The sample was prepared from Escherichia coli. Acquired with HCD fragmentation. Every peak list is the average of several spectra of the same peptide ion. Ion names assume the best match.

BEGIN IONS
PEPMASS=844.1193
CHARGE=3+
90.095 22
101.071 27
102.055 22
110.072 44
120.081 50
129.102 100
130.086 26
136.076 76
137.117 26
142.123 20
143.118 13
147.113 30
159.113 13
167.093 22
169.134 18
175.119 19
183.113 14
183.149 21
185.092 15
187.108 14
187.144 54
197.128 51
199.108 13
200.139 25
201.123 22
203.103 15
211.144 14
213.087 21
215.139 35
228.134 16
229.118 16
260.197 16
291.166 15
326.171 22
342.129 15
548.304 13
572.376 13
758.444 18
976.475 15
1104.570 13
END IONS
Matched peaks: 147.113: y1 +K; 260.197: y2 +I; 572.376: y6; 976.475: y9 +EC(cam)D; 1104.570: y10 +K; 215.139: b2 +IT; 129.102: y1-H2O; 130.086: y1-NH3; 197.128: b2-H2O; 326.171: b3-H2O; 187.144: a2; 101.071: immonium Q; 102.055: immonium E
Sequence: ITEETLAKLQDLAKEC(cam)DLAGAIK
Estimated confidence: 90%
PTMs: carbamidomethylation on C16; Chemical formula: C109H188N28O38S; Cleavages seen: 6 of 22; Order not fixed by the main ion series: I1-T2, E3-A13, E15-D17, L18-A21